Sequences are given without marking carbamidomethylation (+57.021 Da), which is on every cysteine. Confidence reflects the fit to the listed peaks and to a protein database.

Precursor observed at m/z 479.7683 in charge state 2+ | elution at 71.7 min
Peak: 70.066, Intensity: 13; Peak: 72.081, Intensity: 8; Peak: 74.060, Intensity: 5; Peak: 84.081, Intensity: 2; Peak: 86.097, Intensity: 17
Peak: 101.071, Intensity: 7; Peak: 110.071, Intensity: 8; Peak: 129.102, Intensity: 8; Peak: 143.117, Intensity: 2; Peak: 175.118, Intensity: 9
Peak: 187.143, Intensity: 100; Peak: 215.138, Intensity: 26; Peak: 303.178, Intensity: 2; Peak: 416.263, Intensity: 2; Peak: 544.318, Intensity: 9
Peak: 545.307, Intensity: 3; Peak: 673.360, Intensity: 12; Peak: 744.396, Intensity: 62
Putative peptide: TLAEQLQR
Confidence: 98%
Elemental formula: C40H71N13O14
Precursor error: -2.4 ppm
Intensity explained: 85%
Source protein: 23S rRNA (uracil(1939)-C(5))-methyltransferase RlmD (rlmD, Q88MB9)
Position in protein: 119-126
Measured neutral mass: 957.522 Da
Annotated peaks:
Peak: 70.066, Intensity: 13 (n/a); Peak: 72.081, Intensity: 8 (n/a); Peak: 74.060, Intensity: 5 (a1); Peak: 84.081, Intensity: 2 (n/a); Peak: 86.097, Intensity: 17 (imm. L/I)
Peak: 101.071, Intensity: 7 (imm. Q); Peak: 110.071, Intensity: 8 (n/a); Peak: 129.102, Intensity: 8 (n/a); Peak: 143.117, Intensity: 2 (n/a); Peak: 175.118, Intensity: 9 (y1)
Peak: 187.143, Intensity: 100 (a2); Peak: 215.138, Intensity: 26 (b2); Peak: 303.178, Intensity: 2 (y2); Peak: 416.263, Intensity: 2 (y3); Peak: 544.318, Intensity: 9 (y4)
Peak: 545.307, Intensity: 3 (n/a); Peak: 673.360, Intensity: 12 (y5); Peak: 744.396, Intensity: 62 (y6)

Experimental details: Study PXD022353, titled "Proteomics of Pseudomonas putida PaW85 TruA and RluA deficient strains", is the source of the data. The sample was sourced from Pseudomonas putida KT2440. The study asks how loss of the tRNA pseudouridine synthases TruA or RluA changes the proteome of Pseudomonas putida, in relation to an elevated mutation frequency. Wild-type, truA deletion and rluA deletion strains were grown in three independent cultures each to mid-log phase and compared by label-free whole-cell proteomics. Conditions of this sample: strain: PaW85 (KT2440 isogenic); material: whole cells; genotype: rluA deletion; medium: M9 glucose + casamino acids; time: mid-log phase. The digesting enzyme was trypsin. Run on LTQ Orbitrap XL.